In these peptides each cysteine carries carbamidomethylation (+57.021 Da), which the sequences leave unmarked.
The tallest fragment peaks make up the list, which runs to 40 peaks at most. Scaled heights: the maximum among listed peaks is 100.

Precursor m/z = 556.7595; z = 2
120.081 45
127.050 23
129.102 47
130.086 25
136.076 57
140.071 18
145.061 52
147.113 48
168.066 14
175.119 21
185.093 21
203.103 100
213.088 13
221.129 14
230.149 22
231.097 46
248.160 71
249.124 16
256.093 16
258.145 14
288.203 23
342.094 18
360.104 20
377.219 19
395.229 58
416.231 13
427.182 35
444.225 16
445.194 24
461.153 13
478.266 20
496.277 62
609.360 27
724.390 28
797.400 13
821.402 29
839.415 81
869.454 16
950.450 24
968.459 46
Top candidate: [+43.0058]-TEDDLTFTK (0.99)
Mods: carbamylation on the N-terminus
Calculated mass: 1111.5033 Da
Mass error: +1.0 ppm
Cleavages seen: 8 of 8
Protein: Tyrosine-protein kinase Fgr (FGR, P09769)
Location: 92-100
Measured neutral mass: 1111.504 Da
What each peak is: 120.081 immonium F; 129.102 y1-H2O; 130.086 y1-NH3; 145.061 b1; 147.113 y1; 221.129 int TF-CO; 230.149 y2-H2O; 248.160 y2; 249.124 int TF; 256.093 b2-H2O; 342.094 int EDD-H2O; 360.104 int EDD; 377.219 y3-H2O; 395.229 y3; 445.194 int DDLT; 478.266 y4-H2O; 496.277 y4; 609.360 y5; 724.390 y6; 821.402 y7-H2O; 839.415 y7; 950.450 y8-H2O; 968.459 y8

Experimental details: The sample originates from Homo sapiens. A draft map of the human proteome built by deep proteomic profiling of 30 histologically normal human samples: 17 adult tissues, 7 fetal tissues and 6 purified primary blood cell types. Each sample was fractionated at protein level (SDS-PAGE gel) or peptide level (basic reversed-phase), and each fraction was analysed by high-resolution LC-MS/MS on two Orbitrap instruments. Sample details: clinical group: histologically normal; time: adult; material: monocytes; extract: basic reversed-phase peptide fractionation; method: basic reversed-phase fractionation, LTQ Orbitrap Elite; fraction: 12. The proteins underwent trypsin digestion. Fragmented by HCD.